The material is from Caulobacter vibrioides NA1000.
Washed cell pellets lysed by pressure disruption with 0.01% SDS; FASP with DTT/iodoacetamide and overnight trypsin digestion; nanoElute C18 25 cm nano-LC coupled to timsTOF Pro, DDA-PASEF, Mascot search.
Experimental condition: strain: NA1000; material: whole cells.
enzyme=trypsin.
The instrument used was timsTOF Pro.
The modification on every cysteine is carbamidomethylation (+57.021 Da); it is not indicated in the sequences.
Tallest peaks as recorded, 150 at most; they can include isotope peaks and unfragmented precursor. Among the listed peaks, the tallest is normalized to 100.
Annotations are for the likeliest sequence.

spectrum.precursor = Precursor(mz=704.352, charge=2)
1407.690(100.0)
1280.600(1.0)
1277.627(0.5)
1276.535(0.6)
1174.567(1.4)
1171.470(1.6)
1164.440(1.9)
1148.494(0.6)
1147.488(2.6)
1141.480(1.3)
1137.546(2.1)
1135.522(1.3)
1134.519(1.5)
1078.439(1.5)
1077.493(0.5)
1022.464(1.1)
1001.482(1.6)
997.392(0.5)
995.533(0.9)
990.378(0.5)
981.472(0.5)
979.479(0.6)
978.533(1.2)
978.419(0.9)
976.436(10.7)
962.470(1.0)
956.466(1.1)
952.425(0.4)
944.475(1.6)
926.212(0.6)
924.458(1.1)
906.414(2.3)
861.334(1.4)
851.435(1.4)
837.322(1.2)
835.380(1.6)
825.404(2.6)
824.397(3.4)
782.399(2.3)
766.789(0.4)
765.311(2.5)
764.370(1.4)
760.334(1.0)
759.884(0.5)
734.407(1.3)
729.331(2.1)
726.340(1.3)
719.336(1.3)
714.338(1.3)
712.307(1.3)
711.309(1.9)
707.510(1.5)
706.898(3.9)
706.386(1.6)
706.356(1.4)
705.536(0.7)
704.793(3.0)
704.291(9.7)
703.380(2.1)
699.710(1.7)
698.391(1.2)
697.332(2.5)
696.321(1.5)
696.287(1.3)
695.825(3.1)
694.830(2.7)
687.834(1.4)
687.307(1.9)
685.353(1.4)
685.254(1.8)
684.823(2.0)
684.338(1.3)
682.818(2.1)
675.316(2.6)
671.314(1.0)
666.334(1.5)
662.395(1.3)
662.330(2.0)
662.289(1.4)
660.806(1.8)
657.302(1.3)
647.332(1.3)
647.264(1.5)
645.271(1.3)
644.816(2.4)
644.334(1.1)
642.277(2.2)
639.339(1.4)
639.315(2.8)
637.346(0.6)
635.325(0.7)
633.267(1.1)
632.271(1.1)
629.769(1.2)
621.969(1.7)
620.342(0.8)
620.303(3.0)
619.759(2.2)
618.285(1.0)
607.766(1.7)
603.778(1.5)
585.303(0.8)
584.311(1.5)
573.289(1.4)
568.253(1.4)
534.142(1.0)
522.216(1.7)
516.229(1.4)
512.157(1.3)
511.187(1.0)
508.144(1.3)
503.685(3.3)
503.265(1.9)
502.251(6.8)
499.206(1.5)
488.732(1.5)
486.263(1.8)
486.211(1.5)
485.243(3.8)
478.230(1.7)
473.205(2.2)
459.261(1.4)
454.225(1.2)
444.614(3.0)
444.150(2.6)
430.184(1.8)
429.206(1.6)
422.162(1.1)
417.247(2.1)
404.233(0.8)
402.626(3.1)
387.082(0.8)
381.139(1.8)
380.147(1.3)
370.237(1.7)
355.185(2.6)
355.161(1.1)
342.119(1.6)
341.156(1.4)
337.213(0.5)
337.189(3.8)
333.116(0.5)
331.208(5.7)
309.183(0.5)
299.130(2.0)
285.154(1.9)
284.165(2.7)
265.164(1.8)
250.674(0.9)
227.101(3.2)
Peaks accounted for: 331.208 y3 | 824.397 y7 | 1137.546 y10 | 647.332 y11++ | 485.243 b4 | 584.311 b5 | 962.470 b8 | 1077.493 b9 | 429.206 y4-NH3 | 906.414 y8-NH3 | 695.825 precursor-NH3++ | 1407.690 precursor | 696.321 precursor-NH3++ isotope | 825.404 y7 isotope
Best hit: NRVDVNTYDVGR (90%)
Modifications: none
Calculated monoisotopic mass: 1406.6902 Da
Explained intensity: 36%
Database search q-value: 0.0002
Species: Caulobacter vibrioides
Neutral mass: 1406.689 Da
Residues whose order the peaks leave open: V3-D4, N6-Y8, V10-R12